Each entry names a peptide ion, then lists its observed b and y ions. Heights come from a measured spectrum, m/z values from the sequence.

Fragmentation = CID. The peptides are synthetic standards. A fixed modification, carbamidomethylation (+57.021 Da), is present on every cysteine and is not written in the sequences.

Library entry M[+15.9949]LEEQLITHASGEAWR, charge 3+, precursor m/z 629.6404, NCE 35
261.127 -- 0.196 b2
281.143 -- 0.015 y4(2+)
309.653 -- 0.015 y5(2+)
353.169 -- 0.019 y6(2+)
361.198 -- 0.017 y2
388.688 -- 0.027 y7(2+)
390.169 -- 0.219 b3
432.235 -- 0.094 y3
457.217 -- 0.161 y8(2+)
507.741 -- 0.321 y9(2+)
519.212 -- 0.093 b4
556.276 -- 0.295 b9(2+)
561.278 -- 0.048 y4
564.283 -- 0.489 y10(2+)
591.795 -- 0.164 b10(2+)
618.299 -- 0.538 y5
620.825 -- 1.000 y11(2+)
635.311 -- 0.015 b11(2+)
647.271 -- 0.033 b5
663.822 -- 0.035 b12(2+)
705.331 -- 0.196 y6
728.343 -- 0.135 b13(2+)
749.376 -- 0.969 y13(2+)
760.355 -- 0.102 b6
763.861 -- 0.030 b14(2+)
776.369 -- 0.166 y7
856.901 -- 0.023 b15(2+)
870.439 -- 0.274 y15(2+)
873.439 -- 0.058 b7
913.427 -- 0.064 y8
974.486 -- 0.024 b8
1014.475 -- 0.057 y9
1111.545 -- 0.034 b9
1127.559 -- 0.012 y10
1182.582 -- 0.002 b10
1240.643 -- 0.001 y11

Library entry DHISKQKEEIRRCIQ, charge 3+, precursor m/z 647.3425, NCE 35
183.592 -- 0.003 b3(2+)
227.108 -- 0.036 b4(2+)
253.093 -- 0.204 b2
260.160 -- 0.017 y2
288.650 -- 0.003 y4(2+)
291.156 -- 0.003 b5(2+)
355.185 -- 0.020 b6(2+)
366.177 -- 0.103 b3
419.233 -- 0.015 b7(2+)
420.191 -- 0.022 y3
423.242 -- 0.167 y6(2+)
453.209 -- 0.050 b4
487.764 -- 0.119 y7(2+)
548.275 -- 0.077 b9(2+)
552.285 -- 0.100 y8(2+)
576.292 -- 0.268 y4
581.304 -- 0.086 b5
604.817 -- 0.219 b10(2+)
616.332 -- 0.184 y9(2+)
680.362 -- 0.145 y10(2+)
732.393 -- 0.072 y5
744.409 -- 0.173 y11(2+)
760.918 -- 0.075 b12(2+)
787.925 -- 0.935 y12(2+)
837.458 -- 0.042 b7
840.934 -- 0.170 b13(2+)
844.467 -- 0.978 y13(2+)
845.477 -- 0.141 y6
897.476 -- 1.000 b14(2+)
966.500 -- 0.017 b8
974.520 -- 0.012 y7
1095.543 -- 0.032 b9
1103.563 -- 0.017 y8
1208.627 -- 0.002 b10
1359.716 -- 0.001 y10
1520.829 -- 0.002 b12

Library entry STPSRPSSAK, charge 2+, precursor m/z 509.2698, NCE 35
147.113 -- 0.008 y1
189.087 -- 0.034 b2
218.150 -- 0.007 y2
245.137 -- 0.001 y5(2+)
265.140 -- 0.001 b5(2+)
305.182 -- 0.003 y3
357.182 -- 0.004 b7(2+)
373.172 -- 0.002 b4
400.698 -- 0.008 b8(2+)
415.230 -- 1.000 y8(2+)
436.217 -- 0.019 b9(2+)
465.754 -- 0.029 y9(2+)
489.267 -- 0.109 y5
529.273 -- 0.026 b5
645.368 -- 0.020 y6
713.358 -- 0.004 b7
732.400 -- 0.012 y7
800.390 -- 0.005 b8
829.453 -- 0.180 y8
871.427 -- 0.041 b9
930.500 -- 0.001 y9

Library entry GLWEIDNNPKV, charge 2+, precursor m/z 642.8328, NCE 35
246.181 -- 0.038 y2
286.164 -- 0.008 y5(2+)
343.234 -- 0.243 y3
357.192 -- 0.102 b3
400.219 -- 0.002 y7(2+)
457.277 -- 0.122 y4
486.235 -- 0.235 b4
557.780 -- 1.000 y9(2+)
571.320 -- 0.235 y5
584.293 -- 0.176 b10(2+)
599.319 -- 0.356 b5
614.322 -- 0.073 y10(2+)
686.347 -- 0.549 y6
714.346 -- 0.071 b6
799.431 -- 0.389 y7
828.389 -- 0.059 b7
928.473 -- 0.286 y8
942.432 -- 0.194 b8
1039.484 -- 0.024 b9
1114.553 -- 0.045 y9
1167.579 -- 0.009 b10
1227.637 -- 0.001 y10

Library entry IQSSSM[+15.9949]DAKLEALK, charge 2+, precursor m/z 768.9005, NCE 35
242.150 -- 0.207 b2
260.197 -- 0.088 y2
329.182 -- 0.136 b3
331.234 -- 0.272 y3
416.214 -- 0.019 b4
444.263 -- 0.027 y8(2+)
460.277 -- 0.257 y4
503.246 -- 0.064 b5
539.266 -- 0.077 b10(2+)
561.297 -- 0.094 y10(2+)
573.361 -- 0.373 y5
603.787 -- 0.109 b11(2+)
604.813 -- 0.272 y11(2+)
639.306 -- 0.333 b12(2+)
648.329 -- 1.000 y12(2+)
650.281 -- 0.129 b6
695.848 -- 0.146 b13(2+)
701.456 -- 0.230 y6
712.359 -- 0.594 y13(2+)
765.308 -- 0.005 b7
772.493 -- 0.062 y7
836.345 -- 0.139 b8
887.520 -- 0.226 y8
964.440 -- 0.057 b9
1034.555 -- 0.121 y9
1077.525 -- 0.139 b10
1121.587 -- 0.238 y10
1206.567 -- 0.258 b11
1208.619 -- 0.329 y11
1277.604 -- 0.312 b12
1295.651 -- 0.992 y12
1390.688 -- 0.300 b13

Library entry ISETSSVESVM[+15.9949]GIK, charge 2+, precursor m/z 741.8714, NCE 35
260.197 -- 0.017 y2
317.218 -- 0.130 y3
330.166 -- 0.074 b3
390.202 -- 0.010 y7(2+)
431.214 -- 0.080 b4
439.736 -- 0.037 y8(2+)
464.254 -- 0.266 y4
483.252 -- 0.086 y9(2+)
518.246 -- 0.059 b5
526.768 -- 0.052 y10(2+)
563.322 -- 0.173 y5
577.292 -- 0.110 y11(2+)
605.278 -- 0.123 b6
641.813 -- 0.374 y12(2+)
650.354 -- 0.724 y6
685.329 -- 0.146 y13(2+)
704.346 -- 0.217 b7
779.397 -- 1.000 y7
833.389 -- 0.125 b8
878.465 -- 0.404 y8
920.421 -- 0.195 b9
965.497 -- 0.603 y9
1019.489 -- 0.051 b10
1052.529 -- 0.442 y10
1153.577 -- 0.293 y11
1166.525 -- 0.065 b11
1223.546 -- 0.103 b12
1282.620 -- 0.051 y12
1336.630 -- 0.313 b13
1369.651 -- 0.027 y13